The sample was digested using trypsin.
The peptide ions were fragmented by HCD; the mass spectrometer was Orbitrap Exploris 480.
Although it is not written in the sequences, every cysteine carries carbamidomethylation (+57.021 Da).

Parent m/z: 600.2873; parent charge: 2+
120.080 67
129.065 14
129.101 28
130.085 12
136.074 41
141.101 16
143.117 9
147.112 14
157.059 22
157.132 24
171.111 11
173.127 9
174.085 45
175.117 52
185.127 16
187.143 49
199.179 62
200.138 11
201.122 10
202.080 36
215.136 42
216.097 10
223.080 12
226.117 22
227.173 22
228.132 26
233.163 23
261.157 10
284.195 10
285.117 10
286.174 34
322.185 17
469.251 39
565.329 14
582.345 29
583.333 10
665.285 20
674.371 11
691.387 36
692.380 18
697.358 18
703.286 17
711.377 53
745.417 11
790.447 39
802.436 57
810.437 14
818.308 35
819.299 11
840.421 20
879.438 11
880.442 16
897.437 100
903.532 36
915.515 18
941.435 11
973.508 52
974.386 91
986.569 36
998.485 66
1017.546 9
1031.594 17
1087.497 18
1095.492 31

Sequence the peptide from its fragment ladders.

The precursor appears at m/z 600.2873 with charge 2+; its neutral mass is 1198.560 Da.

y series read C-terminus first; origin at water plus a proton (19.018):
y1 175.117: +156.099 = R
y2 322.185: +147.068 = F
y3 469.251: +147.066 = F
y5 711.377: +242.126 = a gap consistent with E + L/I, or K + N
y6 840.421: +129.044 = E
y7 897.437: +57.016 = G
y8 998.485: +101.048 = T
Difference between MH+ and the last y ion: 201.08 = a gap consistent with N + S

Reading, N- to C-terminus: {201.08}TGE{242.126}FFR (unresolved stretches are given as masses).

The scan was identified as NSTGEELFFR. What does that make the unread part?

201.08 Da is NS, whose residues add up to 201.075.
242.126 Da is EL, whose residues add up to 242.127.
Calculated mass 1198.562 Da; observed 1198.560 Da.

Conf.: high
Assignments: 120.080 -> imm F, 174.085 -> a2, 175.117 -> y1, 202.080 -> b2, 285.117 -> b3-H2O, 322.185 -> y2, 469.251 -> y3, 711.377 -> y5, 840.421 -> y6, 879.438 -> y7-H2O, 897.437 -> y7, 998.485 -> y8